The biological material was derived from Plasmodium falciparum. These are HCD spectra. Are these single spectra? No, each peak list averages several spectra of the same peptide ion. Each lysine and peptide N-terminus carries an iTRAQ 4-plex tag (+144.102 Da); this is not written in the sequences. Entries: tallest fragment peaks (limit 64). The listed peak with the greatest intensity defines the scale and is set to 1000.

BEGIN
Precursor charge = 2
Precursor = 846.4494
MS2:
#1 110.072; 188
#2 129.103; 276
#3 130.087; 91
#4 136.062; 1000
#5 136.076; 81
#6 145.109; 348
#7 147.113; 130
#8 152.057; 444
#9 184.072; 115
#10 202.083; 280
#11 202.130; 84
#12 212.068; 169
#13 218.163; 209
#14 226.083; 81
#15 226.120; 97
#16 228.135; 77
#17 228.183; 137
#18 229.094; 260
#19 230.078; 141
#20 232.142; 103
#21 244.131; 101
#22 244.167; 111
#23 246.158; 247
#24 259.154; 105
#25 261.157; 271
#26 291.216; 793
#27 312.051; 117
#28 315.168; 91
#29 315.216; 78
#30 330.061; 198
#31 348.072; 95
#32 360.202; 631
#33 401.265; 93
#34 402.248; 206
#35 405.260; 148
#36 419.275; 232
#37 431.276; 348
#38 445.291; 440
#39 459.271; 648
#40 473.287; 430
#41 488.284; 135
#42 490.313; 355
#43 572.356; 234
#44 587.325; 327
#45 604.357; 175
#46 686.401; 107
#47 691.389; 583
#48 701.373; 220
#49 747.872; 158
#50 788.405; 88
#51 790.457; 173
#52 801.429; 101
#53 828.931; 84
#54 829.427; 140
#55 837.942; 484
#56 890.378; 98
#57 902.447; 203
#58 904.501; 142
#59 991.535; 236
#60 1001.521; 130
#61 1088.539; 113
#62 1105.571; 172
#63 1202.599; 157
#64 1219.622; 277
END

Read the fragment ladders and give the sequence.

A precursor at m/z 846.4494 with charge 2+ means a neutral mass of 1690.884 Da.

Starting from water plus a proton (19.018), the y series reads from the C-terminus:
y1 291.216: +272.198 = K(+144.10)
y2 419.275: +128.059 = Q
y3 490.313: +71.038 = A
y4 604.357: +114.044 = N
y5 691.389: +87.032 = S
y6 790.457: +99.068 = V
y7 904.501: +114.044 = N
y8 991.535: +87.034 = S
y9 1105.571: +114.036 = N
y10 1219.622: +114.051 = N
The whole peptide (MH+) lies 472.27 above the last y ion, matching a stretch of undetermined residues

The b ions, taken from the N-terminus, build up from a proton (1.007):
b1 246.158: +245.151 = T with the terminal +144.10
b2 360.202: +114.044 = N
b3 473.287: +113.085 = L/I
b4 587.325: +114.038 = N
b5 701.373: +114.048 = N
b6 788.405: +87.032 = S
b7 902.447: +114.042 = N
b8 1001.521: +99.074 = V
b10 1202.599: +201.078 = possibly N + S
Subtract the last b ion from the whole peptide (MH+, less water): 471.28 = a stretch of undetermined residues

Peptide matched to the spectrum: TNINNSNVSNAQK, computed mass 1690.884 Da. The ladders do not distinguish L from I.

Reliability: 0.99
Peak annotations: y1 at 291.22 | y2 at 419.28 | y3 at 490.31 | y4 at 604.36 | y5 at 691.39 | y6 at 790.46 | y7 at 904.50 | y8 at 991.54 | y9 at 1105.57 | y10 at 1219.62 | b1 at 246.16 | b2 at 360.20 | b3 at 473.29 | b4 at 587.33 | b5 at 701.37 | b6 at 788.41 | b7 at 902.45 | b8 at 1001.52 | b10 at 1202.60 | y2-H2O at 401.27 | y2-NH3 at 402.25 | a1 at 218.16 | a3 at 445.29 | precursor-NH3(2+) at 837.94 | int NS-H2O at 184.07 | int NS at 202.08 | int NI at 228.14 | int NN at 229.09 | intact tag at 145.11